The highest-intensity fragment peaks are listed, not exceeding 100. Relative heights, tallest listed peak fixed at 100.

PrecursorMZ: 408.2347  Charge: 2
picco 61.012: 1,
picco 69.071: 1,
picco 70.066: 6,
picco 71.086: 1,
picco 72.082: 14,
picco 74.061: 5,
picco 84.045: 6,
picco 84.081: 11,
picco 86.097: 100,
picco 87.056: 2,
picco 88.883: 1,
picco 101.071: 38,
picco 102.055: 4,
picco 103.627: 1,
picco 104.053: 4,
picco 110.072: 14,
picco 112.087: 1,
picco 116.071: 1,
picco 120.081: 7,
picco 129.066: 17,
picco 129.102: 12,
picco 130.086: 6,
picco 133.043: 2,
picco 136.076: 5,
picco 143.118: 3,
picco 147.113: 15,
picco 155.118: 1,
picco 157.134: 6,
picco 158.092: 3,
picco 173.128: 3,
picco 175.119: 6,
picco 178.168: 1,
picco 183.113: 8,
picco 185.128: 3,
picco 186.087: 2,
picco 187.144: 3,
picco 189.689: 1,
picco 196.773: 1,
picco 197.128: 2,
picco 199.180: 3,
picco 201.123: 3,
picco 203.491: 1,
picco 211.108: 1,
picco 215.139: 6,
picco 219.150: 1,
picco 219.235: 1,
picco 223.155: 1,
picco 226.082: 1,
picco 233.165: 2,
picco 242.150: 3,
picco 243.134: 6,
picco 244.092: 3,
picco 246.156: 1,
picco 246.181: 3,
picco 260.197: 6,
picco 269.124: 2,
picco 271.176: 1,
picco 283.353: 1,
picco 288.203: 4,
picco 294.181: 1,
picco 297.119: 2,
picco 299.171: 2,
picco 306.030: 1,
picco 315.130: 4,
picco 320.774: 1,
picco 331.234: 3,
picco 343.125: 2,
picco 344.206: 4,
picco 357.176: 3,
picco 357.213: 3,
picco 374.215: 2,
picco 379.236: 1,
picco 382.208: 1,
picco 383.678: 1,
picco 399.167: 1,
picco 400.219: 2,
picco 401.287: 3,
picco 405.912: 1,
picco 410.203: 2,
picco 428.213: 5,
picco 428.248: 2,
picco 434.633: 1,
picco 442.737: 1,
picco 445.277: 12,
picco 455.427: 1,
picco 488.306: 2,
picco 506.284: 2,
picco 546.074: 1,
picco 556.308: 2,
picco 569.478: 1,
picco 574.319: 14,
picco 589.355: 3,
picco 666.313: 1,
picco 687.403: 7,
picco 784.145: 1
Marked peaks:
| m/z | ion |
|---|---|
| 147.113 | y1 |
| 260.197 | y2 |
| 331.234 | y3 |
| 445.277 | y4 |
| 574.319 | y5 |
| 687.403 | y6 |
| 344.206 | y6 2+ |
| 129.066 | b2 |
| 242.150 | b3 |
| 129.102 | y1-H2O |
| 130.086 | y1-NH3 |
| 428.248 | y4-NH3 |
| 556.308 | y5-H2O |
| 101.071 | a2 |
| 157.134 | internal-AL-CO |
| 158.092 | internal-NA-CO |
| 185.128 | internal-AL |
| 186.087 | internal-NA |
| 215.139 | internal-LE-CO |
| 226.082 | internal-EN-H2O |
| 243.134 | internal-LE |
| 244.092 | internal-EN |
| 297.119 | internal-ENA-H2O |
| 299.171 | internal-NAL |
| 315.130 | internal-ENA |
| 357.176 | internal-LEN |
| 428.213 | internal-ALEN |
| 84.045 | Imm-E-H2O |
| 84.081 | Imm-K-NH3 |
| 86.097 | Imm-L/I |
| 87.056 | Imm-N |
| 102.055 | Imm-E |
Peptide call: GALENALK - high, 99%
Modified residues: none | Chemical formula: C35H62N10O12 | Precursor mass error: -0.0 ppm | Backbone bonds with an ion: 6 of 7 | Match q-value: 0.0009 | Precursor neutral mass: 814.455 Da | Stretches of unproven order: G1-A2

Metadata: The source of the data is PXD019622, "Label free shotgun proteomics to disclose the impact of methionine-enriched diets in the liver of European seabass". Species: Dicentrarchus labrax. The sample: material: liver; time: 85 days of feeding. Proteolytic enzyme: trypsin. Spectra were acquired on Q Exactive.